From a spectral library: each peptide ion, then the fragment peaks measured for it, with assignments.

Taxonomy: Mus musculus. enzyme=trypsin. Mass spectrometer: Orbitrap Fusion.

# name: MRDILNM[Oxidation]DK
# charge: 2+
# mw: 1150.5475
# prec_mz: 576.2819
peak,m/e,Abundance,assignment
1,129.1023,27.6,y1-H2O
2,130.0860,12.8,y1-NH3
3,136.0758,32.5,
4,147.1132,23.6,y1
5,157.1332,9.8,
6,185.1283,12.3,
7,201.1233,5.7,
8,226.1181,4.2,
9,249.1590,24.1,
10,258.1437,4.6,
11,261.1556,4.5,
12,262.1387,15.3,y2
13,271.1220,6.9,b2-NH3
14,288.1494,5.7,b2
15,345.1763,4.4,y3-CH4SO
16,355.0671,4.0,
17,377.2102,4.1,
18,403.1754,9.2,b3
19,414.2425,4.0,
20,457.7495,4.2,
21,489.2619,5.2,
22,514.2719,4.4,
23,516.2613,10.7,b4
24,519.2751,6.1,
25,523.2162,4.4,y4
26,529.2558,4.3,
27,535.7761,11.0,
28,536.2695,12.5,
29,543.8005,5.0,
30,544.2828,75.8,prec-CH4SO++
31,544.7832,100.0,prec-CH4SO++ isotope
32,548.1496,4.1,
33,566.7859,5.7,
34,567.7774,6.2,prec-NH3++
35,572.2961,5.3,
36,601.3536,5.7,a5
37,618.3103,6.7,
38,619.3126,8.9,
39,629.3475,16.3,b5
40,646.3564,5.8,
41,715.3952,6.2,a6
42,716.3807,5.5,
43,717.3844,8.7,
44,718.3829,11.7,
45,743.3839,21.3,b6
46,746.4126,4.3,
47,798.4334,6.7,
48,800.4183,4.0,y7-CH4SO
49,826.4125,5.5,
50,827.4335,6.6,
51,830.4661,7.1,
52,831.4724,16.5,
53,875.4122,18.2,
54,890.4297,6.2,b7
55,902.4996,8.8,
56,914.4958,4.1,
57,941.4505,19.2,b8-CH4SO
58,942.4510,20.3,b8-CH4SO isotope
59,966.4974,5.6,
60,973.5402,3.9,
61,1000.6324,5.2,
62,1005.4482,5.1,b8
63,1006.4413,6.4,
64,1037.5408,11.1,
Conf.: confident, 99%

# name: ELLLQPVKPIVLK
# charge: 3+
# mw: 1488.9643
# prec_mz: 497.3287
peak,m/e,Abundance,assignment
1,129.1022,42.7,y1-H2O
2,130.0860,16.4,y1-NH3
3,131.1177,20.7,
4,136.0755,6.0,
5,147.1131,29.2,y1
6,156.1504,5.9,
7,169.0974,9.3,
8,169.1331,15.7,int. PV-CO
9,183.1491,6.8,int. PI-CO
10,197.1285,55.4,int. PV
11,199.1810,25.7,int. LL-CO
12,211.1447,7.0,int. PI
13,215.1392,37.5,a2
14,225.1232,17.2,b2-H2O
15,227.1752,15.5,int. LL
16,242.1508,28.0,int. LQ
17,243.1336,11.0,b2
18,260.1965,18.5,y2
19,261.5320,5.7,
20,310.0499,6.1,
21,310.2131,19.3,int. PIV
22,316.1731,6.1,
23,318.7568,6.2,
24,325.2264,6.7,
25,338.2081,17.9,b3-H2O
26,355.2336,12.9,int. LLQ
27,355.4395,5.9,
28,359.2656,6.4,y3
29,423.2978,9.9,int. PIVL
30,429.3483,6.9,
31,438.3052,9.2,int. VKPI
32,447.3128,51.5,y8++
33,502.3356,40.4,
34,502.8319,58.5,y9-NH3++
35,529.4022,6.7,
36,545.2850,7.3,
37,546.2850,7.5,
38,551.3884,8.7,
39,564.3502,8.3,
40,569.4012,58.0,y5
41,603.3745,6.5,
42,624.4260,13.0,y11++
43,634.4296,23.1,int. PVKPIV
44,664.1177,5.4,
45,692.3526,8.1,
46,693.3527,31.2,
47,697.4989,28.3,y6
48,744.4842,7.9,
49,745.4619,10.8,
50,747.5159,16.6,
51,786.1581,5.7,
52,796.5584,11.8,y7
53,824.3987,28.2,
54,879.5183,6.0,
55,893.6157,100.0,y8
56,1071.4769,5.9,
57,1281.5396,7.1,
58,1294.4308,5.7,
59,1301.0597,6.2,
60,1331.4167,6.6,
Conf.: confident, 99%

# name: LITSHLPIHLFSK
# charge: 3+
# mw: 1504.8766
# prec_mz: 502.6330
peak,m/e,Abundance,assignment
1,120.0804,9.4,imm(F)
2,129.1015,11.2,y1-H2O
3,130.0854,7.6,y1-NH3
4,147.1123,11.1,y1
5,161.0916,3.8,int. TS-CO
6,173.4755,10.3,
7,175.1184,4.1,
8,189.0866,4.6,int. TS
9,199.1805,83.9,a2
10,215.1370,4.5,
11,223.1551,18.3,int. HL-CO
12,225.0980,18.0,int. SH
13,227.1757,15.2,b2
14,234.1452,21.8,y2
15,251.1508,29.9,int. HL
16,278.1261,3.8,
17,290.1246,7.5,
18,299.0598,3.9,
19,299.6754,3.8,
20,305.1551,3.8,
21,308.1356,20.0,int. TSH-H2O
22,326.1457,51.0,int. TSH
23,338.1802,8.2,int. SHL
24,348.2013,13.4,int. HLP
25,366.1758,5.4,
26,380.2086,4.7,
27,381.2142,21.4,y3
28,392.2286,10.9,
29,393.7162,8.9,
30,394.2228,5.9,
31,403.1989,5.5,
32,411.2345,10.8,
33,421.2340,3.6,
34,427.2444,5.2,y11+++
35,439.2291,18.0,int. ITSH
36,450.2590,6.6,
37,461.2880,18.6,int. HLPI
38,488.2352,9.5,
39,492.8000,3.8,
40,494.3010,16.4,y4
41,495.2973,4.3,
42,506.8065,4.2,b9++
43,524.3159,7.0,a5
44,546.3228,9.5,y9++
45,552.3166,8.3,b5
46,580.3578,5.3,
47,589.8383,6.7,y10++
48,608.3568,14.5,int. PIHLF
49,613.3403,4.2,y5-H2O
50,631.3568,24.0,y5
51,640.3660,12.7,y11++
52,649.3651,8.2,
53,665.3949,6.1,b6
54,677.3753,3.8,
55,695.3871,7.2,int. PIHLFS
56,696.9056,5.3,y12++
57,713.3968,4.3,
58,744.4485,5.2,y6
59,779.4017,4.2,
60,786.4233,6.8,
61,841.4926,100.0,y7
62,875.5336,4.4,b8
63,899.4951,4.2,
64,954.5732,23.5,y8
Conf.: confident, 99%